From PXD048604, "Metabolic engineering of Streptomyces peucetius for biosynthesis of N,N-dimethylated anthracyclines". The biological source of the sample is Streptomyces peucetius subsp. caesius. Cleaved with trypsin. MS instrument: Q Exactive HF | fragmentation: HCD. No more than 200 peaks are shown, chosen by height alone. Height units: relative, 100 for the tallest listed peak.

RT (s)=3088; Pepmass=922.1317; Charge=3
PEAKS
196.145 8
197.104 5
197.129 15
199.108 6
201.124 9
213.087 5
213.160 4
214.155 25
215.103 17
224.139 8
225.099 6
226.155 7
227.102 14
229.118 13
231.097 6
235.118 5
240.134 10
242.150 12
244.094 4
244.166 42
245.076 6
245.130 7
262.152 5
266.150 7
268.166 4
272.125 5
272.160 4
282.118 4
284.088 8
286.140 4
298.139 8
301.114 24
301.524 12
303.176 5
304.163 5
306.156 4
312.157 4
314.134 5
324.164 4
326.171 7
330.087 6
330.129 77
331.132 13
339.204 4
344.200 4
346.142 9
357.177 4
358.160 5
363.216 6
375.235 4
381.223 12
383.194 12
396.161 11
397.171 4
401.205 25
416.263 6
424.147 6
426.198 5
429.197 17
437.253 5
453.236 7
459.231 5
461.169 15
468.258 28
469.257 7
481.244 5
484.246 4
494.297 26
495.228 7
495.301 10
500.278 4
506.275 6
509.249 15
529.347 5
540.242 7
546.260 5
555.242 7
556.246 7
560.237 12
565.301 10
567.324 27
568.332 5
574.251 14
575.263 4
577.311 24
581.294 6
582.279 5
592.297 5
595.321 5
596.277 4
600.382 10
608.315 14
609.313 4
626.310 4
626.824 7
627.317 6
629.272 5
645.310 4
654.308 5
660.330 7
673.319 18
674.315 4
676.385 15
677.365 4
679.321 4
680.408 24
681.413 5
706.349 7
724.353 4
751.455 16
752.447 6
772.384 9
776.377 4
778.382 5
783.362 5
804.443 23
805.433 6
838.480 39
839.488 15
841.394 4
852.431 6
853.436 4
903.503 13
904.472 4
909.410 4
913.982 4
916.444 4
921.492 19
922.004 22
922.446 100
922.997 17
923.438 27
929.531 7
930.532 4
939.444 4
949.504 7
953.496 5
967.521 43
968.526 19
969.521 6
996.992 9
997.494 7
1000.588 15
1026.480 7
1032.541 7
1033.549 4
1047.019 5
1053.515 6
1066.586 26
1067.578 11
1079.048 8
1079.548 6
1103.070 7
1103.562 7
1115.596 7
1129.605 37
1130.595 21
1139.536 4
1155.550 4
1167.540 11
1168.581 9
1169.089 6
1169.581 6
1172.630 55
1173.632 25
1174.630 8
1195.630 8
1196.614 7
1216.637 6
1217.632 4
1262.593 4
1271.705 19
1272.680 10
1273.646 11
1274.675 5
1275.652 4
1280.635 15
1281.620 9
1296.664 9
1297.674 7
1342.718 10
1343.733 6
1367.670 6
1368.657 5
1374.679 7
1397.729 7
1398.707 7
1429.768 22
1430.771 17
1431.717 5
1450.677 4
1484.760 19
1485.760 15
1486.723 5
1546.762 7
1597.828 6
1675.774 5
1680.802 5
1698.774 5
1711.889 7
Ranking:
* VDDVMLVSGHNISTTEVESALVSHPK (prob. 0.99)
PTMs: none | Elemental formula: C118H194N32O42S | Theoretical neutral mass: 2763.3749 Da | Cleavages seen: 23 of 25 | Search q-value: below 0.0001 | Order not shown by the fragments: V1-D2, P25-K26
Ion assignments:
215.103 b2
226.155 y2-H2O
244.166 y2
272.160 int SAL
282.118 int SGH
306.156 int VSH-H2O
324.164 int VSH
330.129 b3
331.132 b3 iso1
344.200 int VML
346.142 int DVM
358.160 int EVE
363.216 y3-H2O
381.223 y3
396.161 int SGHN
401.205 a4
429.197 b4
437.253 int LVSH
461.169 int DDVM
468.258 y4
469.257 y4 iso1
560.237 b5
567.324 y5
568.332 y5 iso1
575.263 b11-H2O 2+
673.319 b6
680.408 y6
681.413 y6 iso1
751.455 y7
772.384 b7
776.377 b15-H2O 2+
838.480 y8
839.488 y8 iso1
841.394 b16-NH3 2+
916.444 b9
949.504 y9-H2O
953.496 y18 2+
967.521 y9
968.526 y9 iso1
969.521 y9 iso2
996.992 y19 2+
997.494 y19 2+ iso1
1053.515 b10
1066.586 y10
1103.070 y21 2+
1167.540 b11
1168.581 y22 2+
1169.089 y22 2+ iso1
1169.581 y22 2+ iso2
1195.630 y11
1275.652 y24 2+
1280.635 b12
1296.664 y12
1297.674 y12 iso1
1367.670 b13
1397.729 y13
1450.677 b14-H2O
1484.760 y14
1485.760 y14 iso1
1597.828 y15
1680.802 b16-H2O
1698.774 b16
1711.889 y16
Looks chimeric with: GNEISAVGDATEVALIQR, charge 2, m/z 921.98; its peaks: b3 301.114, y2 303.176, y3 416.263, y4 529.347, y5 600.382, y11 1172.630, y14 1429.768